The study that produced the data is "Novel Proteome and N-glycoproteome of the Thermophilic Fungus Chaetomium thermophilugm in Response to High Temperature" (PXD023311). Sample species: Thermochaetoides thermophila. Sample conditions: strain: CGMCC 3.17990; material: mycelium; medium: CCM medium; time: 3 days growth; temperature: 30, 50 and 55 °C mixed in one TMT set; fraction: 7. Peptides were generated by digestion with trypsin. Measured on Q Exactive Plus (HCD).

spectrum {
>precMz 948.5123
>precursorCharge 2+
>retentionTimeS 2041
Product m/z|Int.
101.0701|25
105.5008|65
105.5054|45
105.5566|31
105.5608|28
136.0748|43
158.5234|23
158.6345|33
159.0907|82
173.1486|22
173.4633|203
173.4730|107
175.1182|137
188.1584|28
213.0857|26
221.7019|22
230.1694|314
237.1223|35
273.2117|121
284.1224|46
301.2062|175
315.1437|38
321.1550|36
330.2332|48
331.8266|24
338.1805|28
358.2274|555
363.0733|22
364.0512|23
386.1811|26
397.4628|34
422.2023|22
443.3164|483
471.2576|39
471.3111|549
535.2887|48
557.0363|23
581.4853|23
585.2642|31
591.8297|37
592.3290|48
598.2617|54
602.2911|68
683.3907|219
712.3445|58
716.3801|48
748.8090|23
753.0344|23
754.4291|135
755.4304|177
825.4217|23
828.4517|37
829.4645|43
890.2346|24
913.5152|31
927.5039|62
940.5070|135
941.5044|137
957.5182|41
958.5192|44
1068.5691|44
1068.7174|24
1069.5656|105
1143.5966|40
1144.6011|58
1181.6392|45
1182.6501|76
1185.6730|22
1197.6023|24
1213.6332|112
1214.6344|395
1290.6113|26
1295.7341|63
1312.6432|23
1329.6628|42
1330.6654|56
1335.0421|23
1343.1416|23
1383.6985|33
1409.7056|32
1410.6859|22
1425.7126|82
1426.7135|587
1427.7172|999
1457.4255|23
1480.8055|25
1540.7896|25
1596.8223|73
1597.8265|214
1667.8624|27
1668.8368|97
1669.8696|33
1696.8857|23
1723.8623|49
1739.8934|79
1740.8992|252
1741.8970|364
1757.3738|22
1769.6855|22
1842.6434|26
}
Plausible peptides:
1. [TMT6plex]-AGIPDAWQLIYTYR (0.99)
Mods: a TMT 6/10/11-plex tag on the N-terminus
Chemical formula: C87[13C]4H135N20[15N]O23
Monoisotopic mass: 1895.0144 Da
Error: -2.3 ppm
Matched intensity: 40%
Cleavages seen: 11 of 13
From protein: Uncharacterized protein (CTHT_0064040, G0SEK2)
Organism: Chaetomium thermophilum
Observed mass: 1895.010 Da
Order not fixed by the main ion series: P4-D5, Y11-T12
Fragment assignments: 101.0701 immonium Q | 136.0748 immonium Y | 159.0907 immonium W | 175.1182 y1+ | 230.1694 whole tag | 273.2117 a1+ | 284.1224 PDA internal | 301.2062 b1+ | 321.1550 y2-NH3+ | 330.2332 a2+ | 338.1805 y2+ | 358.2274 b2+ | 386.1811 AWQ internal | 422.2023 y3-NH3+ | 443.3164 a3+ | 471.3111 b3+ | 585.2642 y4-NH3+ | 598.2617 PDAWQ internal | 602.2911 y4+ | 683.3907 b5+ | 754.4291 b6+ | 828.4517 y6+ | 940.5070 b7+ | 941.5044 b7+ isotope | 1068.5691 b8+ | 1181.6392 b9+ | 1213.6332 y9+ | 1425.7126 y11+